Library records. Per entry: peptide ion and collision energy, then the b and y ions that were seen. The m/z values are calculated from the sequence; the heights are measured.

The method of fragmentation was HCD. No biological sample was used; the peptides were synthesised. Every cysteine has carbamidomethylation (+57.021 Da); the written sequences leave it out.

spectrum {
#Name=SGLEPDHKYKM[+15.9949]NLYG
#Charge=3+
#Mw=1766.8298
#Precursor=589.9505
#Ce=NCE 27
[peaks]
[145.061,14] (b2)
[239.103,20] (y2)
[258.145,29] (b3)
[387.187,14] (b4)
[585.292,16] (y9^2)
[642.806,4] (y10^2)
[691.332,100] (y11^2)
[708.832,5] (b12^2)
[755.853,30] (y12^2)
[765.375,32] (b13^2)
[812.395,20] (y13^2)
[840.906,14] (y14^2)
[846.906,4] (b14^2)
[904.423,4] (y7)
[1032.518,2] (y8)
}

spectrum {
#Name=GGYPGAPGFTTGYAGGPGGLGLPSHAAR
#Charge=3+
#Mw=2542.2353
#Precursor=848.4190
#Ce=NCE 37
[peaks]
[175.119,12] (y1)
[227.630,4] (y4^2)
[246.156,7] (y2)
[271.146,3] (y5^2)
[278.114,4] (b3)
[317.193,10] (y3)
[319.672,13] (y6^2)
[376.214,1] (y7^2)
[432.188,4] (b5)
[454.252,9] (y4)
[503.225,11] (b6)
[541.284,10] (y5)
[566.815,6] (y12^2)
[595.325,2] (y13^2)
[623.836,2] (y14^2)
[638.337,100] (y6)
[659.355,2] (y15^2)
[751.421,9] (y7)
[769.397,2] (y17^2)
[808.442,46] (y8)
[921.526,8] (y9)
[978.548,9] (y10)
[1021.016,5] (y22^2)
[1035.569,10] (y11)
[1063.484,1] (b12)
[1132.622,17] (y12)
[1189.644,9] (y13)
[1246.665,22] (y14)
[1317.702,15] (y15)
[1480.766,4] (y16)
[1537.787,7] (y17)
[1638.835,3] (y18)
[1739.882,2] (y19)
}

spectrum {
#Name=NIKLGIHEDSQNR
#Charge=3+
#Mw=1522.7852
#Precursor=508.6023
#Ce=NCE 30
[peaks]
[175.119,4] (y1)
[289.162,2] (y2)
[356.229,7] (b3)
[388.742,7] (b7^2)
[443.194,39] (y7^2)
[453.264,2] (b8^2)
[469.313,3] (b4)
[499.736,5] (y8^2)
[504.252,19] (y4)
[510.777,2] (b9^2)
[526.335,6] (b5)
[528.247,32] (y9^2)
[584.789,100] (y10^2)
[619.279,25] (y5)
[639.419,9] (b6)
[648.836,8] (y11^2)
[705.378,10] (y12^2)
[748.322,43] (y6)
[885.381,18] (y7)
[1055.486,9] (y9)
[1168.571,2] (y10)
}

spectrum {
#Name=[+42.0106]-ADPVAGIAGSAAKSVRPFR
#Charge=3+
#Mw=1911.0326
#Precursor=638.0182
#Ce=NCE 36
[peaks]
[175.119,7] (y1)
[229.082,4] (b2)
[326.135,29] (b3)
[419.240,8] (y3)
[425.203,12] (b4)
[445.272,1] (y7^2)
[480.791,2] (y8^2)
[496.240,5] (b5)
[516.309,2] (y9^2)
[553.262,4] (b6)
[559.825,3] (y10^2)
[588.336,21] (y11^2)
[623.854,47] (y12^2)
[680.396,14] (y13^2)
[708.907,78] (y14^2)
[744.426,100] (y15^2)
[761.442,2] (y6)
[793.960,20] (y16^2)
[842.486,14] (y17^2)
[960.574,1] (y8)
[1175.664,1] (y11)
}

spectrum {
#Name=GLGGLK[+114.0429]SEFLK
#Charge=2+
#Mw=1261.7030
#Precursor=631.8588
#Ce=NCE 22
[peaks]
[147.113,18] (y1)
[171.113,7] (b2)
[228.134,7] (b3)
[260.197,13] (y2)
[285.156,5] (b4)
[398.240,11] (b5)
[407.265,12] (y3)
[489.785,6] (y7^2)
[518.295,22] (y8^2)
[546.806,100] (y9^2)
[603.348,16] (y10^2)
[623.340,47] (y5)
[640.378,18] (b6)
[856.452,11] (b8)
[865.478,32] (y6)
[1003.521,14] (b9)
[1035.583,7] (y8)
[1092.605,25] (y9)
[1116.605,22] (b10)
}

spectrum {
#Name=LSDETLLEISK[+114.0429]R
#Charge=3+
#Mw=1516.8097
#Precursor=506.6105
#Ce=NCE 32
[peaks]
[175.119,12] (y1)
[201.123,11] (b2)
[252.648,3] (y3^2)
[309.190,8] (y4^2)
[316.150,5] (b3)
[417.257,14] (y2)
[430.253,5] (y6^2)
[445.193,6] (b4)
[504.289,100] (y3)
[537.319,1] (y8^2)
[546.241,24] (b5)
[617.373,87] (y4)
[659.325,21] (b6)
[702.870,3] (y11^2)
[746.416,96] (y5)
[772.409,4] (b7)
[859.500,45] (y6)
[901.451,3] (b8)
[972.584,10] (y7)
[1073.631,4] (y8)
}

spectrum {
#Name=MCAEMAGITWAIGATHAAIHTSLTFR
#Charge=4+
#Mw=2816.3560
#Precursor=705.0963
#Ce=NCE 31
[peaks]
[175.119,12] (y1)
[292.078,27] (b2)
[363.116,11] (b3)
[492.158,14] (b4)
[523.293,4] (y9^2)
[558.812,5] (y10^2)
[618.332,10] (y17^3)
[623.199,6] (b5)
[623.351,14] (y5)
[627.341,16] (y11^2)
[677.865,13] (y12^2)
[713.383,16] (y13^2)
[724.399,17] (y6)
[741.894,100] (y14^2)
[751.257,7] (b7)
[776.076,6] (y22^3)
[798.436,68] (y15^2)
[833.955,64] (y16^2)
[861.458,31] (y7)
[864.341,5] (b8)
[926.995,43] (y17^2)
[965.389,7] (b9)
[974.542,12] (y8)
[977.518,55] (y18^2)
[1045.579,22] (y9)
[1062.571,21] (y20^2)
[1098.090,10] (y21^2)
[1116.616,19] (y10)
[1163.610,7] (y22^2)
[1253.675,6] (y11)
[1482.781,9] (y14)
}

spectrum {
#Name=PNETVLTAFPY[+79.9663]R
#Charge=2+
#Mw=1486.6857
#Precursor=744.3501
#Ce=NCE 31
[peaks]
[175.119,18] (y1)
[212.103,37] (b2)
[341.146,47] (b3)
[442.193,25] (b4)
[515.201,49] (y3)
[541.262,19] (b5)
[654.346,6] (b6)
[662.270,48] (y4)
[733.307,45] (y5)
[834.355,89] (y6)
[947.439,100] (y7)
[1046.507,37] (y8)
[1147.555,38] (y9)
[1276.597,14] (y10)
[1390.640,7] (y11)
}

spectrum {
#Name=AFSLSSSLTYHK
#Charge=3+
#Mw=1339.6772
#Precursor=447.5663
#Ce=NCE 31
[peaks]
[147.113,7] (y1)
[219.113,25] (b2)
[284.172,35] (y2)
[306.145,5] (b3)
[331.187,2] (y5^2)
[374.703,6] (y6^2)
[418.219,5] (y7^2)
[447.235,20] (y3)
[461.735,17] (y8^2)
[518.277,6] (y9^2)
[548.283,36] (y4)
[561.793,9] (y10^2)
[635.327,2] (y11^2)
[661.367,17] (y5)
[748.399,28] (y6)
[835.431,34] (y7)
[922.463,100] (y8)
[1035.547,3] (y9)
[1122.579,2] (y10)
}

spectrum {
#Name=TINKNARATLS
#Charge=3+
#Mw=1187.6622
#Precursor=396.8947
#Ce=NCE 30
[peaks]
[106.050,100] (y1)
[215.139,38] (b2)
[219.134,3] (y2)
[329.182,6] (b3)
[391.219,3] (y4)
[399.733,7] (b7^2)
[430.751,3] (y8^2)
[435.251,19] (b8^2)
[457.277,1] (b4)
[485.775,45] (b9^2)
[487.773,6] (y9^2)
[542.317,5] (b10^2)
[544.315,2] (y10^2)
[547.320,2] (y5)
[618.357,3] (y6)
[732.400,11] (y7)
[869.495,30] (b8)
[970.543,8] (b9)
}